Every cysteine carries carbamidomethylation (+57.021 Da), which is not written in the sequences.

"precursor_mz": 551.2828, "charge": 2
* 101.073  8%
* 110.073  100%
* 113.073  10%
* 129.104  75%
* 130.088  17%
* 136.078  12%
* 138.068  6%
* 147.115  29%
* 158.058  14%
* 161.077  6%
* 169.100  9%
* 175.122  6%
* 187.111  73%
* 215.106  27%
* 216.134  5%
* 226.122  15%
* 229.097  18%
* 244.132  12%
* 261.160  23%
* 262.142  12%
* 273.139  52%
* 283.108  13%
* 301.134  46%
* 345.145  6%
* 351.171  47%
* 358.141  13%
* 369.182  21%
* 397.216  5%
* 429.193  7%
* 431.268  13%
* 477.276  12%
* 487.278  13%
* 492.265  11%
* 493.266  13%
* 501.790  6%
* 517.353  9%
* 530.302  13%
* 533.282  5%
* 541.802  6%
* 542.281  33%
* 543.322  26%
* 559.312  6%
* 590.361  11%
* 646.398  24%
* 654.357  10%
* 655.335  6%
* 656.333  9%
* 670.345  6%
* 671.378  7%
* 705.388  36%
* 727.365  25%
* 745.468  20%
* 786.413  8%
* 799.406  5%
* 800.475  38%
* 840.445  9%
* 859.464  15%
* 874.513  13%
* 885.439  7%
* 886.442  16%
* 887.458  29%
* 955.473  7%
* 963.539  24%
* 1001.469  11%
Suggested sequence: DVTDQPALDK (99%)
Calculated monoisotopic mass: 1100.5350 Da | Share of listed intensity explained: 32% | Backbone bonds with an ion: 6 of 9 | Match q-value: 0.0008 | From protein: Enolase (eno, A0A1D2K5L8) | Location: 83-92 | Observed mass: 1100.551 Da | Stretches of unproven order: D1-V2, P6-L8
Marked peaks:
ion	m/z
y1	147.115
y2	262.142
y5	543.322
y6	671.378
y7	786.413
y8	887.458
b2	215.106
y1-H2O	129.104
y1-NH3	130.088
y2-H2O	244.132
y6-NH3	654.357
a2	187.111
precursor-H2O++	542.281
int(TDQ)	345.145
int(PALD)	397.216
Imm-Q	101.073

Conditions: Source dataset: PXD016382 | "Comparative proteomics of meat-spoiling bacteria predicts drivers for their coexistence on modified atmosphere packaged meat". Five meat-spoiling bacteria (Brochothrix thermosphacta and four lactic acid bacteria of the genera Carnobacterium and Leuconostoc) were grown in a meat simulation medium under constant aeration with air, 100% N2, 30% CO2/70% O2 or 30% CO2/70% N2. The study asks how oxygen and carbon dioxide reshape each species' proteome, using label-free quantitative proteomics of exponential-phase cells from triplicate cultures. Protease used: trypsin. For these measurements the instrument was Q Exactive HF-X and fragmentation was done by HCD.